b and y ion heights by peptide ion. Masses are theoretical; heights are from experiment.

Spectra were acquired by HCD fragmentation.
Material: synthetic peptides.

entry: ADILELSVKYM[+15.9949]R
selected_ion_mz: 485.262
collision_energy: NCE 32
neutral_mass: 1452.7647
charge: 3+
moz: [175.119, 187.071, 300.155, 307.160, 322.154, 356.694, 400.210, 413.239, 456.752, 485.218, 485.284, 521.273, 577.816, 613.313, 634.358, 691.871, 712.381, 742.398, 799.413, 912.497, 1041.540, 1154.624]
i: [10, 39, 16, 6, 5, 5, 29, 1, 52, 30, 3, 60, 100, 37, 27, 15, 20, 19, 51, 27, 19, 4]
label: ["y1", "b2", "b3", "y4++", "y2", "y5++", "y6++", "b4", "y7++", "y3", "b9++", "y8++", "y9++", "y4", "y10++", "y11++", "y5", "b7", "y6", "y7", "y8", "y9"]

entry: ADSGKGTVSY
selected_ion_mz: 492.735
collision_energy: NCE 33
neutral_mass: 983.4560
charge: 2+
moz: [182.081, 187.071, 269.113, 274.103, 331.125, 368.182, 459.220, 516.241, 617.289, 654.346, 711.367, 716.357, 798.399, 803.389, 913.426]
i: [100, 26, 66, 3, 2, 1, 6, 5, 17, 4, 7, 16, 21, 8, 6]
label: ["y1", "b2", "y2", "b3", "b4", "y3", "b5", "b6", "b7", "y6", "y7", "b8", "y8", "b9", "y9"]

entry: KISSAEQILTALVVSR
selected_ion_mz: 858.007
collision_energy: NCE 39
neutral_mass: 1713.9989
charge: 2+
moz: [175.119, 242.186, 262.151, 329.218, 361.219, 460.288, 487.287, 573.372, 644.409, 744.389, 745.457, 857.473, 858.541, 971.625, 1099.683, 1228.726, 1299.763, 1386.795, 1473.827, 1586.911]
i: [37, 14, 14, 7, 14, 14, 3, 14, 21, 6, 40, 6, 100, 41, 41, 34, 20, 23, 60, 14]
label: ["y1", "b2", "y2", "b3", "y3", "y4", "b5", "y5", "y6", "b7", "y7", "b8", "y8", "y9", "y10", "y11", "y12", "y13", "y14", "y15"]

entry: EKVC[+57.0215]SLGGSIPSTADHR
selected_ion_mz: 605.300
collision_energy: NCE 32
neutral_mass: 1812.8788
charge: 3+
moz: [175.119, 258.145, 300.148, 312.178, 343.664, 357.213, 392.191, 427.205, 448.733, 459.721, 498.242, 517.244, 599.290, 604.276, 605.812, 686.322, 717.360, 774.381, 778.878, 783.374, 831.403, 896.458, 918.435, 1031.519, 1097.533]
i: [5, 2, 1, 46, 2, 2, 61, 3, 1, 1, 6, 2, 14, 1, 2, 22, 2, 2, 1, 100, 4, 1, 22, 8, 1]
label: ["y1", "b2", "y5++", "y2", "y6++", "b3", "y7++", "y3", "y8++", "b9++", "y4", "b4", "y5", "b5", "y12++", "y6", "b6", "b7", "y15++", "y7", "b8", "y8", "b9", "b10", "y11"]